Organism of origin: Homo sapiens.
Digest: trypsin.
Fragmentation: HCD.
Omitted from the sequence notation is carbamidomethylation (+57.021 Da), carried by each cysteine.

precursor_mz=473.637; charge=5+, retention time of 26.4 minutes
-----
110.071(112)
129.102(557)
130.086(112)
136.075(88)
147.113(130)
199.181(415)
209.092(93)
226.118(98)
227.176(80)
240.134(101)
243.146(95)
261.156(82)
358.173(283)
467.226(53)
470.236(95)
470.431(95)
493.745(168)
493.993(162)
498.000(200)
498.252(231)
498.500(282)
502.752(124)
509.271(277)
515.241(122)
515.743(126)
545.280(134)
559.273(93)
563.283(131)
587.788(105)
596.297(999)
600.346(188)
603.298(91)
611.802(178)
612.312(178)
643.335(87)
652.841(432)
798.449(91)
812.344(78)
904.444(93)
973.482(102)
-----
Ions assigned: H immonium = 110.07, y1-H2O = 129.10, y1-NH3 = 130.09, Y immonium = 136.08, y1 = 147.11, b2-NH3 = 226.12, b2 = 243.15, b3 = 358.17, precursor-NH3^5 = 470.24, b8++ = 515.24, b8++ M+1 = 515.74, y9-H2O++ = 545.28, y10++ = 611.80
Suggested sequence: NKDEKYNHIDESEMKKVEK (prob. 90%)
Elemental formula: C100H162N28O36S | Theoretical neutral mass: 2363.1427 Da | Explained intensity: 30% | From protein: Heat shock protein 105 kDa (HSPH1, Q92598) | Precursor neutral mass: 2363.149 Da | Order taken from the database: N1-K2, E4-H8, D10-E18